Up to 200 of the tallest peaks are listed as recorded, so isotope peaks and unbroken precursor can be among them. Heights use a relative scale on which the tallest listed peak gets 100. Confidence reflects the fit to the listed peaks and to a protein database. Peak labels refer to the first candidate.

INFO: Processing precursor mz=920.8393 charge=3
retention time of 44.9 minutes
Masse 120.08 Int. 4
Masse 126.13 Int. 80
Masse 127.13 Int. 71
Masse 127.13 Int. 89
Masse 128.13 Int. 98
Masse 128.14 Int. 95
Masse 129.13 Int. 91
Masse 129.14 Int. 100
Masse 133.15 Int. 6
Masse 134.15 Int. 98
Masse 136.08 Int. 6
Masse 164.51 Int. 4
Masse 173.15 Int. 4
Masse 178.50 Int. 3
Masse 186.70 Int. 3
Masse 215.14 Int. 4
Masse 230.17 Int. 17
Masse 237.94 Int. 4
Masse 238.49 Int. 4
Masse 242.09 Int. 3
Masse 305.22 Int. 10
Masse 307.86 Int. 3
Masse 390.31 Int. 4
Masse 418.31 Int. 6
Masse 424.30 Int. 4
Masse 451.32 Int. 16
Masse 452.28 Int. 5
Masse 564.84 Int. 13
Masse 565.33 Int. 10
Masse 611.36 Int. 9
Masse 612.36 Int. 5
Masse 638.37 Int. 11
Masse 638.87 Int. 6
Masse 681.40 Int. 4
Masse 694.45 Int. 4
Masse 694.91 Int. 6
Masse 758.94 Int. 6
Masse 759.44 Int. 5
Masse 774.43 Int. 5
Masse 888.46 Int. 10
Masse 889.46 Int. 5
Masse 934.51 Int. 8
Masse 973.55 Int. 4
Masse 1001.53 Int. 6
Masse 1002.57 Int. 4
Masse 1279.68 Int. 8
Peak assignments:
451.32	y1 +K(tmtpro)
611.36	y2 +C(cam)
774.43	y3 +Y
888.46	y5 +GG
1001.53	y6 +I
452.28	b1 +(tmtpro)-F
564.84	b4²⁺ +K(tmtpro)ED
638.37	b5²⁺ +F
694.91	b6²⁺ +L
758.94	b7²⁺ +Q
424.30	a1
120.08	imm. F
136.08	imm. Y
305.22	cleaved tag
126.13	reporter
127.13	reporter
127.13	reporter
128.13	reporter
128.14	reporter
129.13	reporter
129.14	reporter
133.15	reporter
134.15	reporter
565.33	b4²⁺ 13C
612.36	y2 13C
638.87	b5²⁺ 13C
759.44	b7²⁺ 13C
889.46	y5 13C
Top hit: (tmtpro)-FK(tmtpro)EDFLQGGEIGGYC(cam)K(tmtpro)
ID confidence: 0.99
PTMs: a TMTpro tag on the N-terminus, a TMTpro tag on K2, carbamidomethylation on C15 and a TMTpro tag on K16
Formula: C107[13C]21H197N23[15N]6O35S
Calculated monoisotopic mass: 2759.4774 Da
Error: +6.8 ppm
Bonds covered: 10 of 15
Protein match: EGF domain-specific O-linked N-acetylglucosamine transferase (Eogt, Q8BYW9)
Protein positions: 173-188
Protein's organism: Mus musculus
Precursor neutral mass: 2759.496 Da

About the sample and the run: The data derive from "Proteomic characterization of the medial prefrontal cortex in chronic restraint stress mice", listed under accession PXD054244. Origin (species): Mus musculus. Sample conditions: material: medial prefrontal cortex. Digestion was done with trypsin. Source instrument: Orbitrap Fusion Lumos.